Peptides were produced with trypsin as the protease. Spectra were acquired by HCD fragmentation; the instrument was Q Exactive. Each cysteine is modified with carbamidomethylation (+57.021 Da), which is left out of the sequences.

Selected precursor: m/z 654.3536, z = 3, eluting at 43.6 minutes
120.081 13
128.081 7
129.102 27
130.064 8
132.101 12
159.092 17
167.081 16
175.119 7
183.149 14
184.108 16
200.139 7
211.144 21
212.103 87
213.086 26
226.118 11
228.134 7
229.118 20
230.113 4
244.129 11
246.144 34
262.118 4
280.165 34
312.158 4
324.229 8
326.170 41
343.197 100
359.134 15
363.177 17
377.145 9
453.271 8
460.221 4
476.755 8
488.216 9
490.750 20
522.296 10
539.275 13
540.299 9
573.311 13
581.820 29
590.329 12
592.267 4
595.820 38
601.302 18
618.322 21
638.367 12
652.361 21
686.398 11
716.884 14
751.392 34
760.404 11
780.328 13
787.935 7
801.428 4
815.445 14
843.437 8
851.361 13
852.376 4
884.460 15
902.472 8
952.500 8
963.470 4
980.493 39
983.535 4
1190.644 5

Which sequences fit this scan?
KDFNLPQHPLIESVPNL - near certain

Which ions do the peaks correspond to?
y1 = 132.101, y2 = 246.144, y3 = 343.197, y15+++ = 573.311, b2 = 244.129, b5 = 618.322, b7 = 843.437, b8 = 980.493, b8++ = 490.750, b9++ = 539.275, b10 = 1190.644, b10++ = 595.820, b11++ = 652.361, b12++ = 716.884, b13++ = 760.404, y2-H2O = 228.134, y2-NH3 = 229.118, y3-NH3 = 326.170, b2-H2O = 226.118, b4-NH3 = 488.216, b5-NH3 = 601.302, b8-NH3 = 963.470, b13-H2O++ = 751.392, b14-NH3++ = 801.428, a5 = 590.329, a7 = 815.445, a8 = 952.500, int LP-CO = 183.149, int PN-CO = 184.108, int LP = 211.144, int PN = 212.103, int FN = 262.118, int PLI = 324.229, int PQH = 363.177, int DFN = 377.145, int PLIE = 453.271, int PLIES = 540.299, int PQHPLI = 686.398, imm F = 120.081